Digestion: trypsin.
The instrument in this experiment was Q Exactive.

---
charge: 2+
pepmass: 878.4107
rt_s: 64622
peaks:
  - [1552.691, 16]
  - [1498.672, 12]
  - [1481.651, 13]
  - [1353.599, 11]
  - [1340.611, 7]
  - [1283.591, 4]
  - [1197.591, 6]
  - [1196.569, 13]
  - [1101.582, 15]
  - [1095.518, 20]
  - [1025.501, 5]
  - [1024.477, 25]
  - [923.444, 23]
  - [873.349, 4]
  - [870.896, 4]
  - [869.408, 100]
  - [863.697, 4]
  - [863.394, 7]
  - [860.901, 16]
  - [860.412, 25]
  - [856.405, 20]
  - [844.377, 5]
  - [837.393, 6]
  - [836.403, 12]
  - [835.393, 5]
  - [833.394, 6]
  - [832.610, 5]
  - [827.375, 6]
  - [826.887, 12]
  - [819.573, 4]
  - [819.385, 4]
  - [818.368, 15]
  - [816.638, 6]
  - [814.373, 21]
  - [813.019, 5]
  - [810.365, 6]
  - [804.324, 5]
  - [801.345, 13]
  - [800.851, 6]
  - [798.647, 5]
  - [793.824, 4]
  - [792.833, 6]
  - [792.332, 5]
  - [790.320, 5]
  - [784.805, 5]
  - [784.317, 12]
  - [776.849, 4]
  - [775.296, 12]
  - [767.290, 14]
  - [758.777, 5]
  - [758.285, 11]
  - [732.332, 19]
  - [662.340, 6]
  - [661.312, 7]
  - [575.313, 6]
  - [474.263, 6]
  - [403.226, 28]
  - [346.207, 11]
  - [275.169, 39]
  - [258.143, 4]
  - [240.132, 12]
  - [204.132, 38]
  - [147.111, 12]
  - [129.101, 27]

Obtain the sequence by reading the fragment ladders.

Charge 2+ and m/z 878.4107 put the neutral mass of the precursor at 1754.807 Da.

y ladder, read from the C-terminal end, beginning with water plus a proton (19.018):
y1 147.111: +128.093 = K
y2 204.132: +57.021 = G
y3 275.169: +71.037 = A
y4 346.207: +71.038 = A
y5 403.226: +57.019 = G
y6 474.263: +71.037 = A
y7 575.313: +101.050 = T
y8 662.340: +87.027 = S
y10 836.403: +174.063 = a mass that would fit S + S
y11 923.444: +87.041 = S
y12 1024.477: +101.033 = T
y13 1095.518: +71.041 = A
y14 1196.569: +101.051 = T
y15 1283.591: +87.022 = S
y16 1340.611: +57.020 = G
y18 1498.672: +158.061 = a gap that fits A + S, or G + T (order open)
Delta (MH+ - last y): 257.14 = a gap that fits E + K, or R + T (order open)

b ions read from the N-terminal end; the starting point is a proton (1.007):
b2 258.143: +257.136 = a gap that fits A + W, or E + K, or R + T (order open)
b 661.312: +403.169 = a gap that this step does not resolve
b 833.394: +172.082 = a gap that fits A + T (order open)
b 1353.599: +520.205 = a gap that this step does not resolve
b 1481.651: +128.052 = a gap that fits Q, or A + G (order open)
b 1552.691: +71.040 = A
Going from the last b ion to the whole peptide (MH+ minus water): 185.11 = a gap that fits G + K (order open)

These singly charged ions give only part of the sequence: [257.136][158.061]GSTATS[174.063]STAGAAGK.

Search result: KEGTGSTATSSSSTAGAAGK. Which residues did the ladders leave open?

Gap 257.136 -> KE (257.138)
Gap 158.061 -> GT (158.069)
Gap 174.063 -> SS (174.064)
Whole peptide: calculated 1754.828 Da, measured 1754.807.

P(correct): 99%
Identified fragments:
mz,ion
147.11,y1 +K
204.13,y2 +G
275.17,y3 +A
346.21,y4 +A
403.23,y5 +G
474.26,y6 +A
575.31,y7 +T
662.34,y8 +S
836.40,y10 +SS
923.44,y11 +S
1024.48,y12 +T
1095.52,y13 +A
1196.57,y14 +T
1283.59,y15 +S
1340.61,y16 +G
1498.67,y18 +GT
814.37,y19^2+ +E
258.14,b2 +KE
661.31,b7
833.39,b9 +AT
1353.60,b15
1481.65,b17 +GA
1552.69,b18 +A
776.85,b18^2+
129.10,y1-H2O
819.39,y10-NH3
240.13,b2-H2O
732.33,b17-H2O^2+
869.41,parent-H2O^2+